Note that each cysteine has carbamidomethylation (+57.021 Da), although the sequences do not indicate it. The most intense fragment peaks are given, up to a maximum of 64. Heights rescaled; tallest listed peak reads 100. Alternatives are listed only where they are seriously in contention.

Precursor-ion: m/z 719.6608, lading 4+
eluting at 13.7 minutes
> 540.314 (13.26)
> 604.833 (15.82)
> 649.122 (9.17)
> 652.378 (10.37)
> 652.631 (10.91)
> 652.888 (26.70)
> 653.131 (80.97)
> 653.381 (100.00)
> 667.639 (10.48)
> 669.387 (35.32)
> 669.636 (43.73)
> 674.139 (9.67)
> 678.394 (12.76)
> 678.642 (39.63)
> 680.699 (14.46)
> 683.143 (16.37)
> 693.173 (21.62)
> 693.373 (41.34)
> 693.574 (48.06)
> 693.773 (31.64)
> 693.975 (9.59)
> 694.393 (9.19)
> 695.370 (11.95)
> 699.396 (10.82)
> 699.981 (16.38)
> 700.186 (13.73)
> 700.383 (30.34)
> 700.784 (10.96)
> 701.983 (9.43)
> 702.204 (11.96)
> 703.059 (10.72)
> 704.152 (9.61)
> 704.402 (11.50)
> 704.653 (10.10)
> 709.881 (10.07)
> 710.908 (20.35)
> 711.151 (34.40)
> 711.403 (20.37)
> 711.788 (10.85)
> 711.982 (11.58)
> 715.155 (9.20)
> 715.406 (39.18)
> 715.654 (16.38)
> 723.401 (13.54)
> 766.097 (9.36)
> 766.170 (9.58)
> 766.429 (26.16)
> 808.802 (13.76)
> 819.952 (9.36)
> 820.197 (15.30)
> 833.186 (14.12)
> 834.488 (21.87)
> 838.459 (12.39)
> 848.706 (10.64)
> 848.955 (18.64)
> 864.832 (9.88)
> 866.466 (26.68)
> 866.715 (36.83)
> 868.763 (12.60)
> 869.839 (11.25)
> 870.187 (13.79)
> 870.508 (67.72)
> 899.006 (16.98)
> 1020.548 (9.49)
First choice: KQSQRTAVRNKIKEENEKKKGKTF
Estimated confidence: 0.90
Lower-ranked matches: nothing close
Calculated monoisotopic mass: 2874.6152 Da; Precursor mass error: -0.4 ppm; Intensity explained: 20%; Bond coverage: 7 of 23; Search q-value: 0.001; Taxon: Chlamydomonas reinhardtii
Explained peaks:
* 540.314 = y9^2
* 604.833 = y10^2
* 680.699 = b17^3
* 715.155 = p-H2O^4
* 715.406 = p-NH3^4
* 715.654 = p-NH3^4 13C
* 723.401 = b18^3
* 766.097 = b19^3
* 808.802 = b20^3
* 834.488 = b14^2
* 870.508 = b22^3
* 899.006 = b15^2
* 1020.548 = b17^2

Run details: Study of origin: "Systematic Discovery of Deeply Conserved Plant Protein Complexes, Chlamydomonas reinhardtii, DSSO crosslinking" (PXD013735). The sample analysed here came from Chlamydomonas reinhardtii. Enzymatic digestion was performed using chymotrypsin. MS2 spectra: CID, acquired on Orbitrap Fusion Lumos.